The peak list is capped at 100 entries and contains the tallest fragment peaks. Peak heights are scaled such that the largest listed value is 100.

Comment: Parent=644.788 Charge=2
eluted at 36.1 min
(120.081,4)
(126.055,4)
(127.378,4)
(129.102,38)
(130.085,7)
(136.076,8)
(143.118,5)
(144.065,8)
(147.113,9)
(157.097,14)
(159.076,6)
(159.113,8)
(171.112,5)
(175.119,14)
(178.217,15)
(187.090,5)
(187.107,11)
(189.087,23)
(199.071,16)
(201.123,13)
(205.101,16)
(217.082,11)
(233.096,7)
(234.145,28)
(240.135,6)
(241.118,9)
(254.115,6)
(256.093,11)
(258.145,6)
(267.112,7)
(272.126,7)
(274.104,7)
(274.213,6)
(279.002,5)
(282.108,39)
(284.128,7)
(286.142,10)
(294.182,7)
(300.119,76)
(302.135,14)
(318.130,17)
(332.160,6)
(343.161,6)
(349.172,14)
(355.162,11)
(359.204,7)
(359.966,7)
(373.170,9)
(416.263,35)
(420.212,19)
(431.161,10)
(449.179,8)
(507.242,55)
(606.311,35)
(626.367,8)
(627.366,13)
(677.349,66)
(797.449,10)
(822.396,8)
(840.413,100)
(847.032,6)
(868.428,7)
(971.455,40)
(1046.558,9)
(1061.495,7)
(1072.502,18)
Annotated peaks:
- 129.102: y1-H2O
- 130.085: y1-NH3
- 136.076: immonium Y
- 143.118: AV-CO internal
- 147.113: y1
- 159.076: SA internal
- 159.113: VS-CO internal
- 171.112: AV internal
- 187.107: VS internal
- 189.087: a2
- 199.071: b2-H2O
- 205.101: TM-CO internal
- 217.082: b2
- 233.096: TM internal
- 234.145: y2
- 240.135: AVS-H2O internal
- 256.093: SAD-H2O internal
- 258.145: AVS internal
- 274.104: SAD internal
- 300.119: b3-H2O
- 318.130: b3
- 349.172: y3
- 373.170: VSAD internal
- 420.212: y4
- 431.161: b4-H2O
- 507.242: y5
- 606.311: y6
- 677.349: y7
- 822.396: y8-H2O
- 840.413: y8
- 971.455: y9
- 1072.502: y10
Candidate sequences:
1) DTTMYAVSADSK	secure
PTMs: none
Elemental formula: C53H85N13O22S
Calculated mass: 1287.5653 Da
Backbone bonds with an ion: 10 of 11
Source protein: Mitochondrial-processing peptidase subunit alpha (PMPCA, Q10713)
Protein positions: 147-158
Taxon: Homo sapiens
Residues whose order the peaks leave open: D1-T2

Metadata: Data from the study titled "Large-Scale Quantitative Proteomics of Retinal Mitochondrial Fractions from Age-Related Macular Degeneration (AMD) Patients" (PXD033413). Organism: Homo sapiens. Sample conditions: material: retinal pigment epithelium, organelle-enriched fraction; clinical group: early AMD (Minnesota Grading System stage 2). Proteins were subjected to digestion with trypsin. Mass spectrometer: Orbitrap Fusion Lumos.